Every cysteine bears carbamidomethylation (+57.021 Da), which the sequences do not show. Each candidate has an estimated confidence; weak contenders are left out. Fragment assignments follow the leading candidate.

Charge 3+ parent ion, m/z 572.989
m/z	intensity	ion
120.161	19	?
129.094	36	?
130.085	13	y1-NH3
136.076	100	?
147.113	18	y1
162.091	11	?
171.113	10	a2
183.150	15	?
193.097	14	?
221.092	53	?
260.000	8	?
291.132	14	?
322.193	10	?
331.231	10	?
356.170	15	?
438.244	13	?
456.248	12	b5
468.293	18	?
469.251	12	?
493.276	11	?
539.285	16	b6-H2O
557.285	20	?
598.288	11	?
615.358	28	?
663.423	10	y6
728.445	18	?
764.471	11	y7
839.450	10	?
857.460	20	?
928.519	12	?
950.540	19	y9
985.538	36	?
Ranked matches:
* TPISGTPIGETAFAVKK: 0.90
Molecular formula: C78H129N19O24 | Monoisotopic mass: 1715.9458 Da | Intensity explained: 18% | Protein: Amino acid ABC transporter, amino acid-binding protein/permease protein (SP_1241, A0A0H2UQ91) | Position in protein: 439-455

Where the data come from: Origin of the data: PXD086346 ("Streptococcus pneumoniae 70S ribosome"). Organism of origin: Streptococcus pneumoniae TIGR4. The study checks for ribosomal protein bL27 and its N-terminal processing in purified 70S ribosomes of Streptococcus pneumoniae. Ribosomes from wild-type TIGR4 are compared with those from a TIGR4 mutant lacking the Prp protease, one run each. Experimental condition: strain: TIGR4; material: purified 70S ribosome; genotype: wild type; extract: in-gel trypsin digest, three gel slices. The peptides come from proteins digested with trypsin. Spectra from Q Exactive HF.